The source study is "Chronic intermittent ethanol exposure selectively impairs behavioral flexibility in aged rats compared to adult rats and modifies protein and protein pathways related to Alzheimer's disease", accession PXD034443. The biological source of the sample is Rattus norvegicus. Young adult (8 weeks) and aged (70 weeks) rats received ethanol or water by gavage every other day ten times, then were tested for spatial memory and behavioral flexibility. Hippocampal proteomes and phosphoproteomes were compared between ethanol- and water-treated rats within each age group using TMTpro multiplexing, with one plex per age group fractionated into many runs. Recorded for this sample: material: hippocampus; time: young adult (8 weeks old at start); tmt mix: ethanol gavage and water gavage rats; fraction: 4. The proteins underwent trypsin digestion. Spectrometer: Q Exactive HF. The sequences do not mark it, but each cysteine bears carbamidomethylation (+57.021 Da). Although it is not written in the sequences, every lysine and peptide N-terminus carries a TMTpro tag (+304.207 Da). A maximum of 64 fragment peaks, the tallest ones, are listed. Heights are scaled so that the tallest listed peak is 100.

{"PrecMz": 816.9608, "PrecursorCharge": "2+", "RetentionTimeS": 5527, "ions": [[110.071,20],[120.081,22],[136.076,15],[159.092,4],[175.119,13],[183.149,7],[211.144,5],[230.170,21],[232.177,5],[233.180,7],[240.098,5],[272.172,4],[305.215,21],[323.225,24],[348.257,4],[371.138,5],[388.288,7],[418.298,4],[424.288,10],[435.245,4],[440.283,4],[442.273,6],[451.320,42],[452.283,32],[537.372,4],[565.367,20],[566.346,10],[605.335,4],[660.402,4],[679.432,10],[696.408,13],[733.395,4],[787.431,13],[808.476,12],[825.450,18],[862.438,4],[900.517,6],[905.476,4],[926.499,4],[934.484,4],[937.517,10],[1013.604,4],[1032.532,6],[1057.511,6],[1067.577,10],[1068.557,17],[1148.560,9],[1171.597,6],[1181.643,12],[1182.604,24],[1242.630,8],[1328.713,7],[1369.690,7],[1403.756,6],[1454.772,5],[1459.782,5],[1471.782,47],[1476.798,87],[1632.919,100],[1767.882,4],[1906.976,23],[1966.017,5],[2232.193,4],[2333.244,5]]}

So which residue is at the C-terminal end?
K = lysine.

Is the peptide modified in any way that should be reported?
None.

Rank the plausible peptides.
FIMEELDK
P(correct): 0.99

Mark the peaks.
120.081 F immonium | 305.215 tag ion | 424.288 a1 | 451.320 y1 | 452.283 b1 | 537.372 a2 | 565.367 b2 | 566.346 y2 | 679.432 y3 | 696.408 b3 | 808.476 y4 | 825.450 b4 | 937.517 y5 | 1067.577 b6 | 1068.557 y6 | 1181.643 y7 | 1182.604 b7 | 1632.919 parent

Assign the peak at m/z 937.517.
What appears at m/z 937.517 is y5, namely the last 5 residues (EELDK), charge 1+.

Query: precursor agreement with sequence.
The calculated m/z is 816.9618, so the error is -1.2 ppm.

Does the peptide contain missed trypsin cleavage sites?
Count: 0.

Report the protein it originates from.
Pannexin-1 (Panx1, P60570), residues 141 to 148.